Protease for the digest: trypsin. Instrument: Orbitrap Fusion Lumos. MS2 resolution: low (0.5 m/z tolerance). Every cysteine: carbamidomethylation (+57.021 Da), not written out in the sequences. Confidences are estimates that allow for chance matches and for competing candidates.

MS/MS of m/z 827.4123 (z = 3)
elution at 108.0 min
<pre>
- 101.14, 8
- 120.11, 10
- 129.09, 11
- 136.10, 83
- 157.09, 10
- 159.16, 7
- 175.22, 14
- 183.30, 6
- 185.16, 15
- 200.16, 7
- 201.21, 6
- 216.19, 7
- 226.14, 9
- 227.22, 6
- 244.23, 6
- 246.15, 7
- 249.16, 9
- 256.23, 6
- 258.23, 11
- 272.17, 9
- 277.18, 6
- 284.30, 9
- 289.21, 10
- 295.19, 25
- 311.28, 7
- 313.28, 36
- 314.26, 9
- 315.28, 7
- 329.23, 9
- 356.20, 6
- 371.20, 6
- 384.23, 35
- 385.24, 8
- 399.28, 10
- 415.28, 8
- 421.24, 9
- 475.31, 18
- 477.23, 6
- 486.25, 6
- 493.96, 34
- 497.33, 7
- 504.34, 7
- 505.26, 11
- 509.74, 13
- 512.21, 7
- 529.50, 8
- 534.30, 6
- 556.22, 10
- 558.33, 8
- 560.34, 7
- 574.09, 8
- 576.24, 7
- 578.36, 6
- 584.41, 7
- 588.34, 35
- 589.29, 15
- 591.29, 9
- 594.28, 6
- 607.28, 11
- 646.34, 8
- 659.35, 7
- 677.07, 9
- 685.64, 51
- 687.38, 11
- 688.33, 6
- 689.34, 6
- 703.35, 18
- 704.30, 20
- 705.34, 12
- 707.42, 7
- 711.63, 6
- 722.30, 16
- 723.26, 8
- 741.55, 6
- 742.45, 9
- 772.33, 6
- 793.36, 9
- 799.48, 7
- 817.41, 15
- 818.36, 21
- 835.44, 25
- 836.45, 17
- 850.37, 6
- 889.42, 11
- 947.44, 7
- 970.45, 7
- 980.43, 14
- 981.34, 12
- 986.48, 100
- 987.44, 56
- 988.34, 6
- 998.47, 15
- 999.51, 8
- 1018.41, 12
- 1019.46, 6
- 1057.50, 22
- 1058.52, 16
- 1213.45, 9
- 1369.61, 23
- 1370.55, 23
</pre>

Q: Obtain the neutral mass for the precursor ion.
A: 2479.215 Da, i.e. (m/z − 1.00728) × 3.

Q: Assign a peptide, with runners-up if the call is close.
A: QEYTSLLYIPSQAPWDLWNR
Confidence in the match: 99%
Other candidates: none

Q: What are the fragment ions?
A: 175.22 y1; 289.21 y2; 475.31 y3; 588.34 y4; 703.35 y5; 889.42 y6; 986.48 y7; 493.96 y7^2; 1057.50 y8; 529.50 y8^2; 1369.61 y11; 685.64 y11^2; 258.23 b2; 421.24 b3; 722.30 b6; 835.44 b7; 998.47 b8; 157.09 y1-H2O; 272.17 y2-NH3; 505.26 b4-NH3; 591.29 b5-H2O; 704.30 b6-H2O; 817.41 b7-H2O; 818.36 b7-NH3; 101.14 a1; 970.45 a8; 980.43 b8-H2O or y16^2; 136.10 imm(Y); 159.16 imm(W); 589.29 y4 isotope; 723.26 b6 isotope; 836.45 b7 isotope; 987.44 y7 isotope; 999.51 b8 isotope; 1058.52 y8 isotope; 1370.55 y11 isotope

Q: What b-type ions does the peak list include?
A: b2, b3, b6, b7 and b8.

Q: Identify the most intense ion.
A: The signal at m/z 986.48 is annotated y7: the last 7 residues (PWDLWNR), charge 1+.

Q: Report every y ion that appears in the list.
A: y1, y2, y3, y4, y5, y6, y7, y8 and y11.

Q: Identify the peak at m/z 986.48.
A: The ion y7 accounts for m/z 986.48: the last 7 residues (PWDLWNR), charge 1+.